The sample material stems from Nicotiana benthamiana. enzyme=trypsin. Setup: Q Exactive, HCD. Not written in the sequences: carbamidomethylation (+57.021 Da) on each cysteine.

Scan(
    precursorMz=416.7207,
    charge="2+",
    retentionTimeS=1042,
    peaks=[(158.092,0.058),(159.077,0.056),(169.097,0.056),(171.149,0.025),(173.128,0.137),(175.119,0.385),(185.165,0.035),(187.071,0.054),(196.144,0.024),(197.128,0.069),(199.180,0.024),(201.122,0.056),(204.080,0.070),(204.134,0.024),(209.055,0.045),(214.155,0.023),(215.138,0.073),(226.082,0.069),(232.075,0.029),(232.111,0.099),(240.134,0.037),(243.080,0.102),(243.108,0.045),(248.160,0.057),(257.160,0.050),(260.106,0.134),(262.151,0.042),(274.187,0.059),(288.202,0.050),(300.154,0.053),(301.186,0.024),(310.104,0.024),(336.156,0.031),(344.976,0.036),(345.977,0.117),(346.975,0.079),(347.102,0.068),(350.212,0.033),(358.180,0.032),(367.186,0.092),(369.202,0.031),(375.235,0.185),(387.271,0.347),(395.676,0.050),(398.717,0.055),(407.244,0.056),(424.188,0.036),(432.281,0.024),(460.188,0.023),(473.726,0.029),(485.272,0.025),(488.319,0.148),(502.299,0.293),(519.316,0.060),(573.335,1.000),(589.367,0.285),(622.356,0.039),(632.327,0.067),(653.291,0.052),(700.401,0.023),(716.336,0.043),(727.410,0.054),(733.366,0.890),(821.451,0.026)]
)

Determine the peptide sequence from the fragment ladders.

Precursor: m/z 416.7207; charge: 2+; neutral mass: 831.427 Da.

y series, C-terminal residue first, counted from water plus a proton (19.018):
y1 175.119: +156.101 = R
y2 274.187: +99.068 = V
y3 387.271: +113.084 = L/I
y4 502.299: +115.028 = D
y5 573.335: +71.036 = A
y6 733.366: +160.031 = C(+57.02)
From: last y ion; to: whole peptide (MH+); difference: 99.07 = V

VCADLVR matches; calculated mass 831.427 Da. The steps do not tell L from I, so the letters chosen there are not shown by the ladders.

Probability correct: 0.99
Fragment annotation:
158.092,y1-NH3
159.077,int AD-CO
175.119,y1
187.071,int AD
204.080,int CA-CO
232.075,int CA
232.111,a2
257.160,y2-NH3
260.106,b2
274.187,y2
300.154,int ADL
347.102,int CAD
358.180,y6-H2O^2+
367.186,y6^2+
387.271,y3
460.188,int CADL
485.272,y4-NH3
502.299,y4
573.335,y5
716.336,y6-NH3
733.366,y6